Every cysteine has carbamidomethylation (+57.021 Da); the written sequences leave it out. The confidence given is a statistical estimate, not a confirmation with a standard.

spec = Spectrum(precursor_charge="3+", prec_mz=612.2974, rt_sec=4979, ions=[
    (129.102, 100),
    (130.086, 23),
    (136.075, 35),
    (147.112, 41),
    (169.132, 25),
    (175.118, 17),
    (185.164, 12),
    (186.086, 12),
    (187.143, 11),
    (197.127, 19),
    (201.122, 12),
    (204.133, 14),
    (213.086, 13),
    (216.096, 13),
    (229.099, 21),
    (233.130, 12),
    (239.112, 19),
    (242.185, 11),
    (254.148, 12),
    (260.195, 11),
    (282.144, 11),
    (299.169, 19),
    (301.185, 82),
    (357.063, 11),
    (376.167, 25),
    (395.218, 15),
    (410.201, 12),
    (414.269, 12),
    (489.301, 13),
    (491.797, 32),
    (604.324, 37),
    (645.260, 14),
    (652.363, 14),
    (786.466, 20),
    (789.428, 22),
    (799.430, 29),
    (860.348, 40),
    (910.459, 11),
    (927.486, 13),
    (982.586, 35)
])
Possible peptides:
1. THQYDTNVSPMFIPGK	99%
Modified residues: none | Monoisotopic mass: 1833.8720 Da | Precursor error: -0.9 ppm | Bond coverage: 8 of 15 | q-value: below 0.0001 | Protein match: Glycogen debranching enzyme (AGL, A0A671UFB2) | Position in protein: 766-781 | Taxon: Sparus aurata | Measured neutral mass: 1833.870 Da
Matched peaks:
129.102  y1-H2O
130.086  y1-NH3
136.075  Imm-Y
147.112  y1
204.133  y2
239.112  b2
301.185  y3
376.167  int(PMF)
395.218  y7^2+
414.269  y4
645.260  b5
789.428  y7
860.348  b7

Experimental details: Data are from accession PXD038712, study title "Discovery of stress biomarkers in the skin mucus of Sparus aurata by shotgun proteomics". Taxonomy: Sparus aurata. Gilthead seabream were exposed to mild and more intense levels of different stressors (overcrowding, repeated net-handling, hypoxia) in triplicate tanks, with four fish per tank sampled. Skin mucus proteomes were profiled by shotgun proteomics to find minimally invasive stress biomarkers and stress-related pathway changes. Experimental condition: material: skin mucus; treatment: hypoxia. Cleavage enzyme: trypsin. Data were collected on Q Exactive.